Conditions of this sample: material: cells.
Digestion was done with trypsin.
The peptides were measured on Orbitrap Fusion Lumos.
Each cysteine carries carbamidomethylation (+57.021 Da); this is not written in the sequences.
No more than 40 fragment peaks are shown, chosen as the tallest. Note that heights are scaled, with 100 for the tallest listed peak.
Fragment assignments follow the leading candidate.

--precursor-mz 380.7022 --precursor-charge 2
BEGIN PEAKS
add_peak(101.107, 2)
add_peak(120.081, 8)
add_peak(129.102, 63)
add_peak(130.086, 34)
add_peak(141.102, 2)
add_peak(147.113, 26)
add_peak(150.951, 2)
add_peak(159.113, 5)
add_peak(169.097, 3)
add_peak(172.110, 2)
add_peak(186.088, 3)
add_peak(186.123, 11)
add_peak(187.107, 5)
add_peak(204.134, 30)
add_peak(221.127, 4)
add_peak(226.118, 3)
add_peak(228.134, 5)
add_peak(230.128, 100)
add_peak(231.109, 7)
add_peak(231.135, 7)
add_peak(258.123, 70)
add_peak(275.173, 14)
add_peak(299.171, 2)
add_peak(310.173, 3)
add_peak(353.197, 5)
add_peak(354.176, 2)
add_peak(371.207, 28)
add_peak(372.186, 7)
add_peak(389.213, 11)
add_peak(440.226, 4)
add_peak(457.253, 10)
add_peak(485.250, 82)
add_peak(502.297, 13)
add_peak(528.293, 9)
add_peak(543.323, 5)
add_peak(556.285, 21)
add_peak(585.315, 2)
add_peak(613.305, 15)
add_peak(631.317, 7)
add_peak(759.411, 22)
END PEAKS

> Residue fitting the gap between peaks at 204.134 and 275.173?
Subtraction gives 71.039, which matches the residue mass of alanine (A) (71.037).

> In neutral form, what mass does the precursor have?
The neutral mass is 759.390 Da, from (m/z − 1.00728) × 2.

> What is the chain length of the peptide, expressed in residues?
7 amino acid residues.

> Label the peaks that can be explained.
147.113 [y1 +K], 204.134 [y2 +G], 275.173 [y3 +A], 389.213 [y4 +N], 502.297 [y5 +L], 129.102 [y1-H2O], 130.086 [y1-NH3], 186.123 [y2-H2O], 187.107 [y2-NH3], 231.109 [a2], 299.171 [internal-LNA], 101.107 [Imm-K], 120.081 [Imm-F]

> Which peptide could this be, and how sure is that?
#1 [Gln->pyro-Glu]-QFLNAGK [99%]

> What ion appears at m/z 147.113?
Ion: y1. m/z: 147.113. Corresponds to the last residue (K), charge 1+.